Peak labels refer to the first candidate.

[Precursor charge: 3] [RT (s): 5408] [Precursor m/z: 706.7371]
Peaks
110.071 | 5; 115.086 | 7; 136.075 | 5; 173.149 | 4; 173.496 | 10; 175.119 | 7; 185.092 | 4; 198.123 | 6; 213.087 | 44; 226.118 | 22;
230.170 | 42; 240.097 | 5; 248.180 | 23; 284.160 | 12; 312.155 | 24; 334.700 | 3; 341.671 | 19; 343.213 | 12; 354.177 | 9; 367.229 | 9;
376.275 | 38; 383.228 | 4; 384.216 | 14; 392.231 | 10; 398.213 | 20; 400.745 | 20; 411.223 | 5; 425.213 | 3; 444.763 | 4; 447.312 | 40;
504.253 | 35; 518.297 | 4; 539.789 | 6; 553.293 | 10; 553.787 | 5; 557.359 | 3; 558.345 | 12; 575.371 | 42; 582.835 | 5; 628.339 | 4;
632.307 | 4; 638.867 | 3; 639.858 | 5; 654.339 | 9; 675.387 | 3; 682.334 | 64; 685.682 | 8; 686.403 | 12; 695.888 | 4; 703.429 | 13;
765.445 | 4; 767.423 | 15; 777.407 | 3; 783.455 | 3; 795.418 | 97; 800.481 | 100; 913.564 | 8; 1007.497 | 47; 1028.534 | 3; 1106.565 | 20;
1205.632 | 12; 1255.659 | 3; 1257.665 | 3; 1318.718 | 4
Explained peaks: 800.481 [y5+], 795.418 [b5+], 682.334 [b4+], 1007.497 [b7+], 213.087 [internal PD], 230.170 [cleaved tag], 575.371 [y3+], 447.312 [y2+], 376.275 [y1+], 504.253 [b7++], 312.155 [internal PDV], 226.118 [internal PQ], 1106.565 [b8+], 398.213 [b5++], 400.745 [y5++], 341.671 [b4++], 767.423 [a5+], 703.429 [y4+], 686.403 [y4-NH3+], 558.345 [y3-NH3+], 1205.632 [b9+], 392.231 [y5-NH3++], 553.293 [b3+], 354.177 [internal PQQ], 654.339 [a4+], 367.229 [b1+], 913.564 [y6+], 198.123 [internal PQ-CO], 411.223 [internal PDVV], 553.787 [b8++], 110.071 [Imm-H], 1318.718 [b10+], 185.092 [internal PD-CO], 777.407 [b5-H2O+], 557.359 [y3-H2O+], 783.455 [y12++], 425.213 [internal PQQA]
Proposed peptide: (tmt)-HGEEIPDVVLPQQAK(tmt) (confidence 99%)
Elemental formula: C89[13C]8H158N22[15N]2O28 | Monoisotopic mass: 2117.1886 Da | Intensity explained: 83% | Bond coverage: 12 of 14 | Observed mass: 2117.189 Da | Order not shown by the fragments: G2-E3, P6-D7

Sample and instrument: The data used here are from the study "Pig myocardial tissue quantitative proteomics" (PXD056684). Derived from Sus scrofa domesticus. Sample conditions: strain: Large White; material: myocardial tissue. Digest: trypsin. Fragmentation: HCD; instrument: Orbitrap Fusion.